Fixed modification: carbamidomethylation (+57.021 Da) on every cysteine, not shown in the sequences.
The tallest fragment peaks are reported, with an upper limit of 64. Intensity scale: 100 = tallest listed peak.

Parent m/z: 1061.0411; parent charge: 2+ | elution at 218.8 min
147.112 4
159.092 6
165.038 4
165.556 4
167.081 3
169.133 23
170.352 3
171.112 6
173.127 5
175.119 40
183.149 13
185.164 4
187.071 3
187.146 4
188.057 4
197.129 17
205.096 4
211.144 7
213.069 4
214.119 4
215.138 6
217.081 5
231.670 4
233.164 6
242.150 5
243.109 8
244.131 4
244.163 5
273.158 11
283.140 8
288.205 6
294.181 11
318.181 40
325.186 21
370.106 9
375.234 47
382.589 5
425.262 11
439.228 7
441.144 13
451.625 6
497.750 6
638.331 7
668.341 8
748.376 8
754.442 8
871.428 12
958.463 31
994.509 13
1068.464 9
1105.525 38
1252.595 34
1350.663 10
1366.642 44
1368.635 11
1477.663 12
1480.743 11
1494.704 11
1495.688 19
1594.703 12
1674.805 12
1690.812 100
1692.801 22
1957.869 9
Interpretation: LGFLPVQNFFSSFFDSIR
How sure: 99%
PTMs: none
Calculated mass: 2120.0731 Da
Share of listed intensity explained: 62%
Residues whose order the peaks leave open: L1-G2, P5-V6, S12-D15
Interpreted peaks:
1690.812 → y14
375.234 → y3
1366.642 → y11
175.119 → y1
318.181 → b3
1105.525 → y9
1252.595 → y10
958.463 → y8
169.133 → int PV-CO
325.186 → int PVQ
197.129 → int PV
183.149 → int LP-CO
871.428 → y7
1477.663 → y12-NH3
1494.704 → y12
243.109 → int QN
211.144 → int LP
439.228 → int PVQN
171.112 → b2
288.205 → y2
205.096 → int GF

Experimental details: Organism: Schistosoma mansoni. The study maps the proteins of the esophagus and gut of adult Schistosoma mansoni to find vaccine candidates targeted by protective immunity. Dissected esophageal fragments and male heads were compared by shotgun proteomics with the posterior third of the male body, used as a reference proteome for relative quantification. Recorded for this sample: material: male head; time: adult, 45 days after mouse infection; sex: male. Cleavage enzyme: trypsin.